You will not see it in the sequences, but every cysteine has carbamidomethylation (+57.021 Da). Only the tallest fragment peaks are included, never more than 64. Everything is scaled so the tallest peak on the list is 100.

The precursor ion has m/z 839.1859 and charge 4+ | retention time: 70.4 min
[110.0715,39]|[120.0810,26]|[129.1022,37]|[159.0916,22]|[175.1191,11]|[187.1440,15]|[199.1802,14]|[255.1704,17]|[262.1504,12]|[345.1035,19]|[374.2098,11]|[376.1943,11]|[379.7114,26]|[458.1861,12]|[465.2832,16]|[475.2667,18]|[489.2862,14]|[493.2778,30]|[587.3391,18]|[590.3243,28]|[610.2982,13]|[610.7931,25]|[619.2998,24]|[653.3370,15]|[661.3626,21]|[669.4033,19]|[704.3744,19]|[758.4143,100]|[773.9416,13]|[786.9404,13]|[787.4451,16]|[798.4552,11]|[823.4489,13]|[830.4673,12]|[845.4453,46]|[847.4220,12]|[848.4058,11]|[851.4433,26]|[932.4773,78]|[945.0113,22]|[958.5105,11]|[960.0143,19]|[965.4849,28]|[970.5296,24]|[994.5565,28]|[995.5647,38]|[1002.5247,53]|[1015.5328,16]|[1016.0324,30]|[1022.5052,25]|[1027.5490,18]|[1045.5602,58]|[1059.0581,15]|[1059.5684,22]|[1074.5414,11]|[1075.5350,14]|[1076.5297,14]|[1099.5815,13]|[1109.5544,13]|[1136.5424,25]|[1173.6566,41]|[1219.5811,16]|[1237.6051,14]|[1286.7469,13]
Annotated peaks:
  175.12 y1 +R
  262.15 y2 +S
  376.19 y3 +N
  489.29 y4 +L
  661.36 y6 +AT
  758.41 y7 +P
  379.71 y7^2+
  845.45 y8 +S
  932.48 y9 +S
  1045.56 y10 +L
  1173.66 y11 +K
  587.34 y11^2+
  1286.75 y12 +I
  773.94 y14^2+ +M[Oxidation]L
  830.47 y15^2+ +I
  945.01 y17^2+ +ND
  1002.52 y18^2+ +D
  1059.06 y19^2+ +L
  255.17 b2 +[Formyl]-II
  493.28 b4 +TH
  590.32 b5 +P
  704.37 b6 +N
  851.44 b7 +F
  965.48 b8 +N
  1022.51 b9 +G
  1136.54 b10 +N
  1237.61 b11 +T
  619.30 b11^2+
  1027.55 y10-18
  970.53 y18-64^2+
  475.27 b4-18
  1219.58 b11-18
  610.30 b11-18^2+
  610.79 b11-17^2+
  465.28 a4
  823.45 a7
  345.10 internal DND
  374.21 internal IM[Oxidation]L
  458.19 internal LDND
  110.07 Imm-H
  120.08 Imm-F
  1059.57 y19^2+ M+1
Peptide: [Formyl]-IITHPNFNGNTLDNDIM[Oxidation]LIKLSSPATLNSR (more likely than not)
Neutral mass: 3352.714 Da

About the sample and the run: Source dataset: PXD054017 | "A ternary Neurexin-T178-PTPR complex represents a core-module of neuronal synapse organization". The study's record names Mus musculus and Rattus norvegicus. Recorded for this sample: genotype: T178B knockdown (shRNA); treatment: affinity purification with anti-PTPRS; method: Q Exactive HF-X, HCD top25. Digested with trypsin.